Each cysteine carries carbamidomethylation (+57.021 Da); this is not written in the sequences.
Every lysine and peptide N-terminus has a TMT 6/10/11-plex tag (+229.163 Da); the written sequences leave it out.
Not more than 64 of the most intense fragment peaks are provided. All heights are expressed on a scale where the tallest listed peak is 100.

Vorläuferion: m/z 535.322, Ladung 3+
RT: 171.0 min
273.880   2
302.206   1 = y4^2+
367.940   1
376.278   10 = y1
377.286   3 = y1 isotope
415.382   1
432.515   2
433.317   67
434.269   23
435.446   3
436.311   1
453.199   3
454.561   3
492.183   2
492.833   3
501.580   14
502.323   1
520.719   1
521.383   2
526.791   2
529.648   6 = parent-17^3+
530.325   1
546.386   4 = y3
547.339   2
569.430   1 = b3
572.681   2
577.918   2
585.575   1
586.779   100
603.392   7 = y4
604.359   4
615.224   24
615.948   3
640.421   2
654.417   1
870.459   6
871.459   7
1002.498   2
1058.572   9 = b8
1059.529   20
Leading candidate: LLLADDMGLGK [probable, 90%]
Mods: only the fixed ones
Source protein: SWI/SNF-related matrix-associated actin-dependent regulator of chromatin subfamily A-like protein 1 (SMARCAL1, Q9NZC9)
Position in protein: 454-464
Taxon: Homo sapiens

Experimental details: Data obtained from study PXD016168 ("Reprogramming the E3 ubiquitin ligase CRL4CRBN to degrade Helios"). Biological source: Homo sapiens. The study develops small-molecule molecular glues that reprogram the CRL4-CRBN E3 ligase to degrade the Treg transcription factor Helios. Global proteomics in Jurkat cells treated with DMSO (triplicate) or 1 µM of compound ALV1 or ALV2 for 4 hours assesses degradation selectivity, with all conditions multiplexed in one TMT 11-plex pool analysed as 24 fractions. Experimental condition: run type: fraction series; strain: Jurkat; material: cells; health: T-cell acute lymphoblastic leukemia cell line; time: 4 hours; tmt channels: vehicle (DMSO) x3, ALV1 1 µM, ALV2 1 µM; fraction: 4. Digestion: trypsin. Spectra were recorded on Orbitrap Fusion Lumos using CID fragmentation.